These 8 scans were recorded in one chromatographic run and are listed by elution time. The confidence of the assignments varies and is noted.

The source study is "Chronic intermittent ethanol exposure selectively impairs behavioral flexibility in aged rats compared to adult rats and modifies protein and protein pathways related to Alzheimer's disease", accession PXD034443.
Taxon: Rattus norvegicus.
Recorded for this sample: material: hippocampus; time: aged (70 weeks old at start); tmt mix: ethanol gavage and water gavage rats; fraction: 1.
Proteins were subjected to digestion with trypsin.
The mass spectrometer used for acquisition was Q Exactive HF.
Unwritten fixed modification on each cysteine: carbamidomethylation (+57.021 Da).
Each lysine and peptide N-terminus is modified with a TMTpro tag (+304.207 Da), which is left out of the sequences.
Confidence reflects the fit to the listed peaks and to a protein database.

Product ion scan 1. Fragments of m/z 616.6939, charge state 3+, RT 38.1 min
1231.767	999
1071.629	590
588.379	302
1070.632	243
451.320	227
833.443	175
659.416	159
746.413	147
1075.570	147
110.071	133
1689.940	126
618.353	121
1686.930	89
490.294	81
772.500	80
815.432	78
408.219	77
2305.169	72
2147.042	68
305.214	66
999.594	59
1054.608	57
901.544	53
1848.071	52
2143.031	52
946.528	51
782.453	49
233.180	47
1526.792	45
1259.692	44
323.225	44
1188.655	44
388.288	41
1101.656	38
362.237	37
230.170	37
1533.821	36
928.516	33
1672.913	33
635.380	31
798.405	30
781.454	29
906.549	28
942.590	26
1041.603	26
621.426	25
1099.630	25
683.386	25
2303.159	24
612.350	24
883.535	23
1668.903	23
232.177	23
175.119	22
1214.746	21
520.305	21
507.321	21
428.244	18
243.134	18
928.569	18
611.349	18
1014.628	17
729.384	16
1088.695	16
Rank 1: GQQQSLELAHK with an M+1 precursor (0.99)
Residues whose order the peaks leave open: none
Fragment ions:
1231.767	999 (none)
1071.629	590 (none)
588.379	302 (y2)
1070.632	243 (none)
451.320	227 (y1)
833.443	175 (b5)
659.416	159 (y3)
746.413	147 (b4)
1075.570	147 (b7)
110.071	133 (imm H)
1689.940	126 (none)
618.353	121 (b3)
1686.930	89 (none)
490.294	81 (b2)
772.500	80 (y4)
815.432	78 (b5-H2O)
408.219	77 (none)
2305.169	72 (none)
2147.042	68 (none)
305.214	66 (whole tag)
999.594	59 (none)
1054.608	57 (none)
901.544	53 (y5)
1848.071	52 (none)
2143.031	52 (none)
946.528	51 (b6)
782.453	49 (none)
233.180	47 (none)
1526.792	45 (none)
1259.692	44 (b9)
323.225	44 (none)
1188.655	44 (b8)
388.288	41 (none)
1101.656	38 (y7)
362.237	37 (b1)
230.170	37 (none)
1533.821	36 (none)
928.516	33 (b6-H2O)
1672.913	33 (none)
635.380	31 (none)
798.405	30 (none)
781.454	29 (none)
906.549	28 (none)
942.590	26 (none)
1041.603	26 (none)
621.426	25 (none)
1099.630	25 (none)
683.386	25 (none)
2303.159	24 (none)
612.350	24 (none)
883.535	23 (y5-H2O)
1668.903	23 (none)
232.177	23 (none)
175.119	22 (none)
1214.746	21 (none)
520.305	21 (none)
507.321	21 (none)
428.244	18 (none)
243.134	18 (none)
928.569	18 (none)
611.349	18 (none)
1014.628	17 (y6)
729.384	16 (b4-NH3)
1088.695	16 (none)

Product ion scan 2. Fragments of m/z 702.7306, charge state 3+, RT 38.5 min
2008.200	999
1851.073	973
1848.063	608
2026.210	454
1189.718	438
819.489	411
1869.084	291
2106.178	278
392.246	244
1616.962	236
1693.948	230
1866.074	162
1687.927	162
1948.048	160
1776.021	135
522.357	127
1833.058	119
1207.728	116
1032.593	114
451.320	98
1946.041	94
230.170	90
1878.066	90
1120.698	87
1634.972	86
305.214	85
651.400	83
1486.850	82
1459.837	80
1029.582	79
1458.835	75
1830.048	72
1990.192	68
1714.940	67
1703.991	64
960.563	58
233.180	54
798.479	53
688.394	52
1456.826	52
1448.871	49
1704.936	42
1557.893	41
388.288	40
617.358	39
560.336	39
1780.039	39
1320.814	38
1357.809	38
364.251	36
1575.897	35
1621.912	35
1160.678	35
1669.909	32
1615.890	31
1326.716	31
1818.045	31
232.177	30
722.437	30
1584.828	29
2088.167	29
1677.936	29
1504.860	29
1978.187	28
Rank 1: SPAGAKS[+79.9663]PAEAK (0.99)
Mass error: -0.2 ppm; Residues whose order the peaks leave open: P2-A3
Fragment ions:
2008.200	999 (none)
1851.073	973 (none)
1848.063	608 (none)
2026.210	454 (none)
1189.718	438 (b7-H3PO4)
819.489	411 (y5)
1869.084	291 (none)
2106.178	278 (parent)
392.246	244 (b1)
1616.962	236 (y11-H3PO4)
1693.948	230 (none)
1866.074	162 (none)
1687.927	162 (none)
1948.048	160 (none)
1776.021	135 (none)
522.357	127 (y2)
1833.058	119 (none)
1207.728	116 (none)
1032.593	114 (none)
451.320	98 (y1)
1946.041	94 (none)
230.170	90 (none)
1878.066	90 (none)
1120.698	87 (b6)
1634.972	86 (none)
305.214	85 (whole tag)
651.400	83 (y3)
1486.850	82 (b10-H3PO4)
1459.837	80 (none)
1029.582	79 (none)
1458.835	75 (none)
1830.048	72 (none)
1990.192	68 (none)
1714.940	67 (y11)
1703.991	64 (none)
960.563	58 (none)
233.180	54 (none)
798.479	53 (none)
688.394	52 (b5)
1456.826	52 (none)
1448.871	49 (y9-H3PO4)
1704.936	42 (none)
1557.893	41 (b11-H3PO4)
388.288	40 (none)
617.358	39 (b4)
560.336	39 (b3)
1780.039	39 (none)
1320.814	38 (y7-H3PO4)
1357.809	38 (b9-H3PO4)
364.251	36 (a1)
1575.897	35 (none)
1621.912	35 (none)
1160.678	35 (none)
1669.909	32 (none)
1615.890	31 (none)
1326.716	31 (none)
1818.045	31 (none)
232.177	30 (none)
722.437	30 (y4)
1584.828	29 (b10)
2088.167	29 (none)
1677.936	29 (none)
1504.860	29 (none)
1978.187	28 (none)

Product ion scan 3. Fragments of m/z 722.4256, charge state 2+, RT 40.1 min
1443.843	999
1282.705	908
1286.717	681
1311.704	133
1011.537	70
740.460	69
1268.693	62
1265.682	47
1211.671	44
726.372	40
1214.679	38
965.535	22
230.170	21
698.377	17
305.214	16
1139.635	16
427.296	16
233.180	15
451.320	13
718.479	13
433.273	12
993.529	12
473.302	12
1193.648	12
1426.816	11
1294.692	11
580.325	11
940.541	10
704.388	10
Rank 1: QAAEGPLK and a sodium ion in place of a proton (+21.982 Da), position not fixed by the fragments (0.40); else anything else (0.60)
Fragment ions:
1443.843	999 (parent)
1282.705	908 (none)
1286.717	681 (none)
1311.704	133 (none)
1011.537	70 (none)
740.460	69 (none)
1268.693	62 (none)
1265.682	47 (none)
1211.671	44 (none)
726.372	40 (b4)
1214.679	38 (none)
965.535	22 (a7)
230.170	21 (none)
698.377	17 (a4)
305.214	16 (whole tag)
1139.635	16 (none)
427.296	16 (none)
233.180	15 (none)
451.320	13 (y1)
718.479	13 (y4)
433.273	12 (b1)
993.529	12 (b7)
473.302	12 (none)
1193.648	12 (none)
1426.816	11 (none)
1294.692	11 (none)
580.325	11 (none)
940.541	10 (y6)
704.388	10 (none)

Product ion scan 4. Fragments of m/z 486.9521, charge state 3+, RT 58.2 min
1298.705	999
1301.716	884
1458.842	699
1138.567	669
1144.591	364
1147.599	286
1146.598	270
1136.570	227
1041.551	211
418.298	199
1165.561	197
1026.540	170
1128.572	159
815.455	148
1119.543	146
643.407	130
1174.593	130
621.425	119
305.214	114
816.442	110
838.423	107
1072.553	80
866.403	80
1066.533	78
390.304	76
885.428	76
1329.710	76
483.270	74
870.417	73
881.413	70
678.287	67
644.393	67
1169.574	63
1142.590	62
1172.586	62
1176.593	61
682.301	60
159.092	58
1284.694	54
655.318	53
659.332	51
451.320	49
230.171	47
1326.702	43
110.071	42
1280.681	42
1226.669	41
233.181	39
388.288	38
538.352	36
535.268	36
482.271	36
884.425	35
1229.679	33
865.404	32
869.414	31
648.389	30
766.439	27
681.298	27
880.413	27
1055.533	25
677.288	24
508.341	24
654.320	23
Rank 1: LPEGDLGK, carrying a sodium ion in place of a proton (+21.982 Da) at an undetermined site (0.40); else anything else (0.60)
Fragment ions:
1298.705	999 (none)
1301.716	884 (none)
1458.842	699 (parent)
1138.567	669 (none)
1144.591	364 (none)
1147.599	286 (none)
1146.598	270 (none)
1136.570	227 (none)
1041.551	211 (y7)
418.298	199 (b1)
1165.561	197 (none)
1026.540	170 (none)
1128.572	159 (none)
815.455	148 (y5)
1119.543	146 (none)
643.407	130 (none)
1174.593	130 (none)
621.425	119 (y3)
305.214	114 (whole tag)
816.442	110 (none)
838.423	107 (b5)
1072.553	80 (none)
866.403	80 (none)
1066.533	78 (none)
390.304	76 (a1)
885.428	76 (none)
1329.710	76 (none)
483.270	74 (none)
870.417	73 (none)
881.413	70 (none)
678.287	67 (none)
644.393	67 (b3)
1169.574	63 (none)
1142.590	62 (none)
1172.586	62 (none)
1176.593	61 (none)
682.301	60 (none)
159.092	58 (none)
1284.694	54 (none)
655.318	53 (none)
659.332	51 (none)
451.320	49 (y1)
230.171	47 (none)
1326.702	43 (none)
110.071	42 (none)
1280.681	42 (none)
1226.669	41 (none)
233.181	39 (none)
388.288	38 (none)
538.352	36 (none)
535.268	36 (none)
482.271	36 (none)
884.425	35 (none)
1229.679	33 (none)
865.404	32 (none)
869.414	31 (none)
648.389	30 (none)
766.439	27 (none)
681.298	27 (none)
880.413	27 (none)
1055.533	25 (none)
677.288	24 (none)
508.341	24 (y2)
654.320	23 (none)

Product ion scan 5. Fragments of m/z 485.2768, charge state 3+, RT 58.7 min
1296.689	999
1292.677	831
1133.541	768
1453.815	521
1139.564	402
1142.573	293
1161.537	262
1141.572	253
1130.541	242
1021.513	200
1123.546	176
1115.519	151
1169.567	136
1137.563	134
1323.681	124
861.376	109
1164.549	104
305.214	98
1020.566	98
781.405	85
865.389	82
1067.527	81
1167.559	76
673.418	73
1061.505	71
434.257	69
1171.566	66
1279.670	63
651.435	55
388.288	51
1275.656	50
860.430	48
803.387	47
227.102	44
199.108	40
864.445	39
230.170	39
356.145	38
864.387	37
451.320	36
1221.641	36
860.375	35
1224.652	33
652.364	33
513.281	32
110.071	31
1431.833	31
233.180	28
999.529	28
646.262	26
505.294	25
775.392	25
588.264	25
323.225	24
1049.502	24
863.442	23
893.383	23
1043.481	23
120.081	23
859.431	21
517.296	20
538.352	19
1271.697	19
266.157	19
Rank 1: EAFEISK + a sodium ion in place of a proton (+21.982 Da) (site open) (0.40); else anything else (0.60)
Fragment ions:
1296.689	999 (none)
1292.677	831 (none)
1133.541	768 (none)
1453.815	521 (parent)
1139.564	402 (none)
1142.573	293 (none)
1161.537	262 (none)
1141.572	253 (none)
1130.541	242 (none)
1021.513	200 (none)
1123.546	176 (none)
1115.519	151 (none)
1169.567	136 (none)
1137.563	134 (none)
1323.681	124 (none)
861.376	109 (none)
1164.549	104 (none)
305.214	98 (whole tag)
1020.566	98 (y6)
781.405	85 (none)
865.389	82 (none)
1067.527	81 (none)
1167.559	76 (none)
673.418	73 (none)
1061.505	71 (none)
434.257	69 (b1)
1171.566	66 (none)
1279.670	63 (none)
651.435	55 (y3)
388.288	51 (none)
1275.656	50 (none)
860.430	48 (none)
803.387	47 (b4)
227.102	44 (none)
199.108	40 (none)
864.445	39 (none)
230.170	39 (none)
356.145	38 (none)
864.387	37 (none)
451.320	36 (y1)
1221.641	36 (none)
860.375	35 (none)
1224.652	33 (none)
652.364	33 (b3)
513.281	32 (none)
110.071	31 (none)
1431.833	31 (none)
233.180	28 (none)
999.529	28 (none)
646.262	26 (none)
505.294	25 (b2)
775.392	25 (a4)
588.264	25 (none)
323.225	24 (none)
1049.502	24 (none)
863.442	23 (none)
893.383	23 (none)
1043.481	23 (none)
120.081	23 (imm F)
859.431	21 (none)
517.296	20 (none)
538.352	19 (y2)
1271.697	19 (none)
266.157	19 (none)

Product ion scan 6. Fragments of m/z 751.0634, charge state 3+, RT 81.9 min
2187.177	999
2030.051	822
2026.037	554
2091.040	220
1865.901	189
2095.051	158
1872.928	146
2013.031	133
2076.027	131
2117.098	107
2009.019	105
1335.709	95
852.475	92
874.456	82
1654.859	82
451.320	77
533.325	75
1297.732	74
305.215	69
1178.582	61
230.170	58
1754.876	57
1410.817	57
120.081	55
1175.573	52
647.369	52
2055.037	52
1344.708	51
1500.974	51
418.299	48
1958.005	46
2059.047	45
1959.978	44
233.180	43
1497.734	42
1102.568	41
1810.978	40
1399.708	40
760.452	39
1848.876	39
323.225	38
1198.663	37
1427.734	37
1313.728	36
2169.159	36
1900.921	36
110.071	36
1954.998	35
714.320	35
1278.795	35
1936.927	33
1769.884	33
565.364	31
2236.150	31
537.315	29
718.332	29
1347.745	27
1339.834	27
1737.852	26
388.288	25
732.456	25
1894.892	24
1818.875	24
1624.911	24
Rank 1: LDNLM[+15.9949]LELDGTENK, carrying a sodium ion in place of a proton (+21.982 Da) at an undetermined site (0.40); else anything else (0.60)
Fragment ions:
2187.177	999 (none)
2030.051	822 (none)
2026.037	554 (none)
2091.040	220 (none)
1865.901	189 (none)
2095.051	158 (none)
1872.928	146 (none)
2013.031	133 (none)
2076.027	131 (none)
2117.098	107 (none)
2009.019	105 (none)
1335.709	95 (b9-CH4SO)
852.475	92 (y5)
874.456	82 (none)
1654.859	82 (y12-CH4SO)
451.320	77 (y1)
533.325	75 (b2)
1297.732	74 (none)
305.215	69 (whole tag)
1178.582	61 (none)
230.170	58 (none)
1754.876	57 (none)
1410.817	57 (none)
120.081	55 (none)
1175.573	52 (none)
647.369	52 (b3)
2055.037	52 (none)
1344.708	51 (none)
1500.974	51 (none)
418.299	48 (b1)
1958.005	46 (none)
2059.047	45 (none)
1959.978	44 (none)
233.180	43 (none)
1497.734	42 (none)
1102.568	41 (y7)
1810.978	40 (none)
1399.708	40 (b9)
760.452	39 (b4)
1848.876	39 (none)
323.225	38 (none)
1198.663	37 (none)
1427.734	37 (y10-CH4SO)
1313.728	36 (none)
2169.159	36 (none)
1900.921	36 (none)
110.071	36 (none)
1954.998	35 (none)
714.320	35 (none)
1278.795	35 (none)
1936.927	33 (none)
1769.884	33 (y13-CH4SO)
565.364	31 (y2)
2236.150	31 (none)
537.315	29 (none)
718.332	29 (none)
1347.745	27 (none)
1339.834	27 (none)
1737.852	26 (none)
388.288	25 (none)
732.456	25 (a4)
1894.892	24 (none)
1818.875	24 (none)
1624.911	24 (none)

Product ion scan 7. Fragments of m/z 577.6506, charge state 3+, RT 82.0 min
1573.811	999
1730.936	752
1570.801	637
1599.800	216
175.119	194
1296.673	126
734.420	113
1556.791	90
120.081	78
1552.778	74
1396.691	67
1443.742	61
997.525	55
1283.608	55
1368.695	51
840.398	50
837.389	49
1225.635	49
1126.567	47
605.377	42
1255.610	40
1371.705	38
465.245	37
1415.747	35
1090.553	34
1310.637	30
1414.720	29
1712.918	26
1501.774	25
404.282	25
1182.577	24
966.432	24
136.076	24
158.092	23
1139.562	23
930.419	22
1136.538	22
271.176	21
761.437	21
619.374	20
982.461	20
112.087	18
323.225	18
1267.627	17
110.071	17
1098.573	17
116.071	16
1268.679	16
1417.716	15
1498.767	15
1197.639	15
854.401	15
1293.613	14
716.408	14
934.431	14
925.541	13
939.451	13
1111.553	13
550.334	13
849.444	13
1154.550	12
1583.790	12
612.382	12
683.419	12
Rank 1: VQSLQDEVAFLR plus a sodium ion in place of a proton (+21.982 Da), site not determined (0.90)
Fragment ions:
1573.811	999 (none)
1730.936	752 (parent)
1570.801	637 (none)
1599.800	216 (none)
175.119	194 (y1)
1296.673	126 (b9)
734.420	113 (y6)
1556.791	90 (none)
120.081	78 (imm F)
1552.778	74 (none)
1396.691	67 (none)
1443.742	61 (b10)
997.525	55 (b6)
1283.608	55 (none)
1368.695	51 (none)
840.398	50 (none)
837.389	49 (none)
1225.635	49 (b8)
1126.567	47 (b7)
605.377	42 (y5)
1255.610	40 (none)
1371.705	38 (none)
465.245	37 (none)
1415.747	35 (a10)
1090.553	34 (none)
1310.637	30 (y11-NH3)
1414.720	29 (none)
1712.918	26 (none)
1501.774	25 (none)
404.282	25 (b1)
1182.577	24 (y10-NH3)
966.432	24 (none)
136.076	24 (none)
158.092	23 (y1-NH3)
1139.562	23 (none)
930.419	22 (none)
1136.538	22 (none)
271.176	21 (y2-NH3)
761.437	21 (none)
619.374	20 (b3)
982.461	20 (y8-NH3)
112.087	18 (imm R-NH3)
323.225	18 (none)
1267.627	17 (none)
110.071	17 (none)
1098.573	17 (a7)
116.071	16 (none)
1268.679	16 (a9)
1417.716	15 (none)
1498.767	15 (none)
1197.639	15 (a8)
854.401	15 (y7-NH3)
1293.613	14 (none)
716.408	14 (y6-H2O)
934.431	14 (none)
925.541	13 (none)
939.451	13 (none)
1111.553	13 (none)
550.334	13 (none)
849.444	13 (none)
1154.550	12 (none)
1583.790	12 (none)
612.382	12 (none)
683.419	12 (none)

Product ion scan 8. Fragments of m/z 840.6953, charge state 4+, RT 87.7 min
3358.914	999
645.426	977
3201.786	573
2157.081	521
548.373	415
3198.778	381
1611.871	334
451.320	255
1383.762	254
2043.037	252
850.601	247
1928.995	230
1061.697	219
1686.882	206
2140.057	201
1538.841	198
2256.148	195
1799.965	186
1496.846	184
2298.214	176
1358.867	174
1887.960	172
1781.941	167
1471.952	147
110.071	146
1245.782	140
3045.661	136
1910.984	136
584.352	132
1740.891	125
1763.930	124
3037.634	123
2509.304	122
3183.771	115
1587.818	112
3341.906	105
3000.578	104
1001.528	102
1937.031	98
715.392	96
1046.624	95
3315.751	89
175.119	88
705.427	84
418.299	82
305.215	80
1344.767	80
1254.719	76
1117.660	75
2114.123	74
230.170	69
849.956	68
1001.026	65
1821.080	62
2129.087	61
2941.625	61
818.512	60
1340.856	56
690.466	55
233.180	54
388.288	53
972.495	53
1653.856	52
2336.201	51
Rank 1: WTILLDAHEIDSTENNVVETEPPK with an M+1 precursor (0.90); else WTILLDAHEIDSTENN[+0.9840]VVETEPPK (0.05)
Residues whose order the peaks leave open: W1-I3, L5-D6, V18-E21
Fragment ions for the leading candidate:
3358.914	999 (none)
645.426	977 (y3)
3201.786	573 (none)
2157.081	521 (b16)
548.373	415 (y2)
3198.778	381 (none)
1611.871	334 (b11)
451.320	255 (y1)
1383.762	254 (b9)
2043.037	252 (b15)
850.601	247 (none)
1928.995	230 (b14)
1061.697	219 (none)
1686.882	206 (none)
2140.057	201 (b16-NH3)
1538.841	198 (none)
2256.148	195 (b17)
1799.965	186 (b13)
1496.846	184 (b10)
2298.214	176 (none)
1358.867	174 (none)
1887.960	172 (none)
1781.941	167 (b13-H2O)
1471.952	147 (none)
110.071	146 (imm H)
1245.782	140 (none)
3045.661	136 (none)
1910.984	136 (b14-H2O)
584.352	132 (none)
1740.891	125 (none)
1763.930	124 (none)
3037.634	123 (none)
2509.304	122 (none)
3183.771	115 (none)
1587.818	112 (none)
3341.906	105 (none)
3000.578	104 (none)
1001.528	102 (none)
1937.031	98 (none)
715.392	96 (none)
1046.624	95 (b6)
3315.751	89 (none)
175.119	88 (none)
705.427	84 (b3)
418.299	82 (none)
305.215	80 (whole tag)
1344.767	80 (none)
1254.719	76 (b8)
1117.660	75 (b7)
2114.123	74 (none)
230.170	69 (none)
849.956	68 (b12(2+))
1001.026	65 (none)
1821.080	62 (none)
2129.087	61 (a16)
2941.625	61 (none)
818.512	60 (b4)
1340.856	56 (none)
690.466	55 (none)
233.180	54 (none)
388.288	53 (none)
972.495	53 (none)
1653.856	52 (none)
2336.201	51 (none)